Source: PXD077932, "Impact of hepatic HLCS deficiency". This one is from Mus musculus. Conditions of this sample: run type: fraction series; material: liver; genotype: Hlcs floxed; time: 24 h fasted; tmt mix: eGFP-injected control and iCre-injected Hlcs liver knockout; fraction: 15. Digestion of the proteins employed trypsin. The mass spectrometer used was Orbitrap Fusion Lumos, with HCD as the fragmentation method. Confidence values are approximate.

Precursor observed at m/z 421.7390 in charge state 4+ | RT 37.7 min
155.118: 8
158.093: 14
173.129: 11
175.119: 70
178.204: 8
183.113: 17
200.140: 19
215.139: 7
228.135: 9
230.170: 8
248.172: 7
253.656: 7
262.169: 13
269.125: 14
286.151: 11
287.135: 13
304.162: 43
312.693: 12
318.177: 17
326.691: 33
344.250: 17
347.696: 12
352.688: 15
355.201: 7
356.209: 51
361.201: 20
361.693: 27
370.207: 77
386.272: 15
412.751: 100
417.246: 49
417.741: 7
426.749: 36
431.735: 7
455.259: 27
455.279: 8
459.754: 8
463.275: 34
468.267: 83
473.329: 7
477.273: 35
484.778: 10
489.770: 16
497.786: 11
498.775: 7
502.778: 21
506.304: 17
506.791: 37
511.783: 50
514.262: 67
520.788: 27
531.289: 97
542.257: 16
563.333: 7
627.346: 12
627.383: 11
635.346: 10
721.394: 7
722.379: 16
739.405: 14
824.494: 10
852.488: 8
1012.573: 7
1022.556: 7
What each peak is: 158.093 = y1-NH3 | 175.119 = y1 | 200.140 = internal-LN-CO | 215.139 = internal-LT | 228.135 = internal-LN | 230.170 = tag ion | 253.656 = b2-NH3(2+) | 262.169 = b2(2+) | 286.151 = y2-H2O | 287.135 = y2-NH3 | 304.162 = y2 | 318.177 = b3-NH3(2+) | 326.691 = b3(2+) | 361.201 = b4-H2O(2+) | 361.693 = b4-NH3(2+) | 370.207 = b4(2+) | 386.272 = b1 | 417.246 = y3 | 417.741 = b5-H2O(2+) | 426.749 = b5(2+) | 468.267 = b6-H2O(2+) | 477.273 = b6(2+) | 506.304 = b2-NH3 | 511.783 = b7-H2O(2+) | 514.262 = y4-NH3 | 520.788 = b7(2+) | 531.289 = y4 | 627.346 = y5-NH3 | 635.346 = b3-NH3 | 721.394 = b4-H2O | 722.379 = b4-NH3 | 739.405 = b4 | 824.494 = a5 | 852.488 = b5 | 1022.556 = b7-H2O
Ranking: {"(+229.16)-RHESLTSLNLER": "secure, 99%"}
PTMs: a TMT 6/10/11-plex tag on the N-terminus | Formula: C68[13C]4H123N22[15N]O23 | Precursor mass error: +0.1 ppm | Bonds covered: 11 of 11 | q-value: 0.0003 | Protein match: Protein FAM162A (Fam162a, Q9D6U8) | Location: 129-140 | Species: Mus musculus | Precursor neutral mass: 1682.927 Da